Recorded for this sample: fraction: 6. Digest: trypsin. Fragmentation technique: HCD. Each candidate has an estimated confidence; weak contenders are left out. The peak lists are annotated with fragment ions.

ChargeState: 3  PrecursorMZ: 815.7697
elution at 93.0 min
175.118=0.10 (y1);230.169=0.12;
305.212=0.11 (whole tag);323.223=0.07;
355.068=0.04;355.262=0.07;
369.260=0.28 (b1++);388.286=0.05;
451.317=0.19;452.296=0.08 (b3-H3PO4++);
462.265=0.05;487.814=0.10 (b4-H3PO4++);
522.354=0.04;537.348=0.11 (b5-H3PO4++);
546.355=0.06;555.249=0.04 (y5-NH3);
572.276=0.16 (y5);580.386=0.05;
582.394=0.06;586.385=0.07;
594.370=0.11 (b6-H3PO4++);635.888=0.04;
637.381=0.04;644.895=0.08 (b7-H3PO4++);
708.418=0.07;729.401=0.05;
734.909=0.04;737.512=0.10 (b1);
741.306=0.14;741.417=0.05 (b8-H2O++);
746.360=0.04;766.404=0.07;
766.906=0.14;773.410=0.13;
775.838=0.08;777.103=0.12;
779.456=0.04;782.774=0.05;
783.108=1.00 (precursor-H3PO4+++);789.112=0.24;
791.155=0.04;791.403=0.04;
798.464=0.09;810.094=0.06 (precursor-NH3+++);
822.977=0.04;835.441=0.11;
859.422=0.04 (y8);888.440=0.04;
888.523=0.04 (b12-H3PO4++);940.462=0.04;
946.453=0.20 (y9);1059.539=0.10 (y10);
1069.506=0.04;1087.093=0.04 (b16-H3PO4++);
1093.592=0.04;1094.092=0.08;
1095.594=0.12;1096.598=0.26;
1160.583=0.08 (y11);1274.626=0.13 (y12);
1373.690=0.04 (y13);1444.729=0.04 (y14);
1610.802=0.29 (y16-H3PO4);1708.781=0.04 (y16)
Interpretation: [+304.2071]-K[+304.2071]PS[+79.9663]AVNTLSSSLPQGDR
Confidence: 0.99
Molecular formula: C89[13C]14H176N25[15N]4O36P | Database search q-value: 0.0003 | Observed mass: 2444.287 Da | Residues the ladder does not order: P2-S3, S10-L12, P13-D16